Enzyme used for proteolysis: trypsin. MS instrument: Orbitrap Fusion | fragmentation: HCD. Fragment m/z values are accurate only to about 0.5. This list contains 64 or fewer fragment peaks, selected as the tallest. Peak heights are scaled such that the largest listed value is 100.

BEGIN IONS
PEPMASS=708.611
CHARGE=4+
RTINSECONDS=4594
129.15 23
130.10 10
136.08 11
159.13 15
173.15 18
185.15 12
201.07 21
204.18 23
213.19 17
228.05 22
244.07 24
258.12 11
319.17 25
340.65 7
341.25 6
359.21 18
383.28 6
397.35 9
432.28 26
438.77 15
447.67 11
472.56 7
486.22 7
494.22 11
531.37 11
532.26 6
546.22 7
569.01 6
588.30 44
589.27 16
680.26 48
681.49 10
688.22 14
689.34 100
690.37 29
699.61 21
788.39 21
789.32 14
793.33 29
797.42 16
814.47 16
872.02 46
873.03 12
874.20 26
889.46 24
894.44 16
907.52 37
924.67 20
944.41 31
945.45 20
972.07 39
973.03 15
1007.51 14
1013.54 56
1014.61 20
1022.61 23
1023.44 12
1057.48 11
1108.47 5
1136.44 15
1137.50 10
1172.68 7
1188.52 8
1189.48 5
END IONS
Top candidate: RHEAWITLEKAYEDAETVTGVIN(deam)GK [0.99]
Cleavages seen: 17 of 24; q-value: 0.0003; Observed mass: 2830.415 Da; Order not fixed by the main ion series: R1-A4, K10-E13, G24-K25
Fragment assignments: 204.18 y2; 319.17 y3; 432.28 y4; 531.37 y5; 588.30 y6; 689.34 y7; 788.39 y8; 889.46 y9; 494.22 b4; 680.26 b5; 340.65 b5^2+; 793.33 b6; 397.35 b6^2+; 894.44 b7; 447.67 b7^2+; 1007.51 b8; 1136.44 b9; 569.01 b9^2+; 814.47 b13^2+; 872.02 b14^2+; 907.52 b15^2+; 972.07 b16^2+; 1022.61 b17^2+; 1013.54 b17-H2O^2+; 1108.47 a9; 129.15 a1 or y1-H2O; 136.08 imm. Y; 159.13 imm. W; 589.27 y6 iso1; 690.37 y7 iso1; 1137.50 b9 iso1